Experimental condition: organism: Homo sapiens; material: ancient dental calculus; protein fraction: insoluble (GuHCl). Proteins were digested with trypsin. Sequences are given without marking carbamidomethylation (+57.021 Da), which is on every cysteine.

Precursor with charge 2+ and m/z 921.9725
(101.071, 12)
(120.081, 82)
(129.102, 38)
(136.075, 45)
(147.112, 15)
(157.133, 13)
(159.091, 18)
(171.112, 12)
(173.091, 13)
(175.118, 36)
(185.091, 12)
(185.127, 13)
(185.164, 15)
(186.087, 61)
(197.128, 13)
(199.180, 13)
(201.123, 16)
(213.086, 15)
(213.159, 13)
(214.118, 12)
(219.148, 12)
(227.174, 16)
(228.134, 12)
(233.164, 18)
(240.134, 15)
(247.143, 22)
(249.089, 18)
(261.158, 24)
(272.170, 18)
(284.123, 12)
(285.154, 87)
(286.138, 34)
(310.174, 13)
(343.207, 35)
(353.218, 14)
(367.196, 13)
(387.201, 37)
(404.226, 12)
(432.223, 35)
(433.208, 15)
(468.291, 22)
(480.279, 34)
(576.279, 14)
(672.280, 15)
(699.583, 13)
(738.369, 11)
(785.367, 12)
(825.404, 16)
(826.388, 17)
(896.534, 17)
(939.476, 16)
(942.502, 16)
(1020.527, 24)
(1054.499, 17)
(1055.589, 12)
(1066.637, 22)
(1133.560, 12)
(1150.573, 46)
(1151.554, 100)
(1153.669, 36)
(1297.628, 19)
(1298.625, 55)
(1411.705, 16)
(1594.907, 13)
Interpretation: ANVFIFPDLSSGN(+0.98)IGYK (65%)
Observed mass: 1841.930 Da
Annotated peaks: 147.112 y1+, 310.174 y2+, 367.196 y3+, 480.279 y4+, 826.388 y8+, 939.476 y9+, 1054.499 y10+, 1151.554 y11+, 576.279 y11++, 1298.625 y12+, 1411.705 y13+, 186.087 b2+, 285.154 b3+, 432.223 b4+, 129.102 y1-H2O+, 404.226 a4+, 171.112 internal IG, 185.091 internal PD-CO, 201.123 internal LS, 213.086 internal PD, 214.118 internal NV, 219.148 internal VF-CO, 233.164 internal FI-CO, 247.143 internal VF, 261.158 internal FI, 286.138 internal GN(+0.98)I, 120.081 imm. F, 136.075 imm. Y